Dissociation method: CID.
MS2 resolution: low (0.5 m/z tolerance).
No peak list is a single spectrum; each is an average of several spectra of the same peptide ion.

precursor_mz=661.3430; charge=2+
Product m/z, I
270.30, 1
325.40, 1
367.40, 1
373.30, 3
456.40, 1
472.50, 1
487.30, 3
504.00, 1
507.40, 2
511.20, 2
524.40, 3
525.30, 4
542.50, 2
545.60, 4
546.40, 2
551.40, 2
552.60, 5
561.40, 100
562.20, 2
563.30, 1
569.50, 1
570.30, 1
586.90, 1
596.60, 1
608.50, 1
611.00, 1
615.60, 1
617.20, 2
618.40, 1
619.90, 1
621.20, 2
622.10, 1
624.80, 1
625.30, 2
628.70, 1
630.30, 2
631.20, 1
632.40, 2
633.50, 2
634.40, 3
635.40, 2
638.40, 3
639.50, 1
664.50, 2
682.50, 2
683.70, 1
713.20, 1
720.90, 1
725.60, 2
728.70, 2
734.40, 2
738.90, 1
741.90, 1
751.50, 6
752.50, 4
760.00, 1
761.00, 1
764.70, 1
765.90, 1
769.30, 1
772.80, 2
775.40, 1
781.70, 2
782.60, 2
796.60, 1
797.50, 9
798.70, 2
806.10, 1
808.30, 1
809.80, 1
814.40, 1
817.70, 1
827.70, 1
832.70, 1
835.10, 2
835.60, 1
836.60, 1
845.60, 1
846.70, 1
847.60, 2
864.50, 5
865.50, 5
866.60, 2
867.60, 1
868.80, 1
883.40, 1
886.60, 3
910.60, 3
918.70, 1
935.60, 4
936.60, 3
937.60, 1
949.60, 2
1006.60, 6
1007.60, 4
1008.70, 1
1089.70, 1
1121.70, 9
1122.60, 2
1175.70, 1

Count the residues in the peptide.
The peptide is 11 residues long.

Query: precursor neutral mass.
That works out to 1320.671 Da: (m/z − 1.00728) × 2.

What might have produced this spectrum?
#1 SLPNLFYNPEK, 0.98

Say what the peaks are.
373.30 y3; 487.30 y4; 525.30 b5; 561.40 y9^2+; 797.50 y6; 910.60 y7; 1006.60 y8-18; 1121.70 y9; 1122.60 y9 13C

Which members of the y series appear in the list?
y3, y4, y6, y7 and y9.

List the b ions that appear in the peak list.
b5.

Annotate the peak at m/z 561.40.
m/z 561.40 is due to y9^2+, that is, the last 9 residues (PNLFYNPEK), charge 2+.